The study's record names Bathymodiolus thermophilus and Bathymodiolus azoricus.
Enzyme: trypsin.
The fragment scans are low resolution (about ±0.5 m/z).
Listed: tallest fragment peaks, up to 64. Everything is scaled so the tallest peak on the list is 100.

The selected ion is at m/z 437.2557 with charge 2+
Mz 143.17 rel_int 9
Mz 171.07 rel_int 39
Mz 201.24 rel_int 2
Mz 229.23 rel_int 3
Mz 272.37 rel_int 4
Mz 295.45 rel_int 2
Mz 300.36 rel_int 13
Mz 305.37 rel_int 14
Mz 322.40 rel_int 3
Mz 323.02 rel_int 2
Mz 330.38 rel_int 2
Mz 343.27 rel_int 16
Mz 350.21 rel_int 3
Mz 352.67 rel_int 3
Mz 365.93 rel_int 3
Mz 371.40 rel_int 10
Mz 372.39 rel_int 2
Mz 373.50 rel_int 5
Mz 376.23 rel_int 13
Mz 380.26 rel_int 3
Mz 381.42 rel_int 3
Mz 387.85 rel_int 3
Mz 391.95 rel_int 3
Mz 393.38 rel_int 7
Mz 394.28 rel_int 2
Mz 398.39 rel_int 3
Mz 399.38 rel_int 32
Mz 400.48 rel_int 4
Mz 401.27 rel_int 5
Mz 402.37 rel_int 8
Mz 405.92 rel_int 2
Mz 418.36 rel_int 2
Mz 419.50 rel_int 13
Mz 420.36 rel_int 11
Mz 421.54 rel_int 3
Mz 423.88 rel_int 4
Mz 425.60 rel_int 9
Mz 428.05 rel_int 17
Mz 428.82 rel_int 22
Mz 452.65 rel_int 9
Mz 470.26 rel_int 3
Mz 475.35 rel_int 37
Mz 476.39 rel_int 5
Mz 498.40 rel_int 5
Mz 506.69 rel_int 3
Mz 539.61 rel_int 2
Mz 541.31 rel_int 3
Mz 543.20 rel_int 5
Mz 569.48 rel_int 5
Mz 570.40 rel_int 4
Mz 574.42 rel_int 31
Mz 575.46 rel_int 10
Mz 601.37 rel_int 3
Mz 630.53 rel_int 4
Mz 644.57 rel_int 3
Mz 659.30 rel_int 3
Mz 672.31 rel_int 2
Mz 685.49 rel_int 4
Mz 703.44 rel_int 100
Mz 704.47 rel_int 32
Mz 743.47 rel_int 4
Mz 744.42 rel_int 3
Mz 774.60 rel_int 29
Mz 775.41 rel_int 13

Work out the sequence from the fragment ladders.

Given a precursor m/z of 437.2557 and a charge of 2+, the neutral mass equals 872.497 Da.

We read the y series from the C-terminus, starting from water plus a proton (19.018):
y ion 305.37: +286.35 = an unread stretch
y ion 376.23: +70.86 = A
y ion 475.35: +99.12 = V
y ion 574.42: +99.07 = V
y ion 703.44: +129.02 = E
y ion 774.60: +71.16 = A
MH+ exceeds the last y ion by 98.90, corresponding to V

Beginning at a proton (1.007), read the b ions from the N-terminus:
b2 171.07: +170.06 = a gap that may be A + V, or G + L/I (this step gives no order)
b3 300.36: +129.29 = E
b4 399.38: +99.02 = V
b5 498.40: +99.02 = V
b6 569.48: +71.08 = A
What is left from the last b ion to MH+ less water: 286.01 = an unread stretch

Reading, N- to C-terminus: VAEVVA[286.35 Da] (unresolved stretches are given as masses).

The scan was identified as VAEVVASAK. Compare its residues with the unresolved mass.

The gap of 286.35 is SAK, calculated 286.164.
Peptide mass: 872.497 Da (calculated).

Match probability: 0.99
Peak labels:
143.17	a2
171.07	b2
201.24	y2-NH3
272.37	a3
300.36	b3
305.37	y3
343.27	y7-H2O^2
371.40	a4
376.23	y4
381.42	b4-H2O
399.38	b4
400.48	b4 M+1
475.35	y5
476.39	y5 M+1
498.40	b5
569.48	b6
574.42	y6
575.46	y6 M+1
685.49	y7-H2O
703.44	y7
704.47	y7 M+1
774.60	y8
775.41	y8 M+1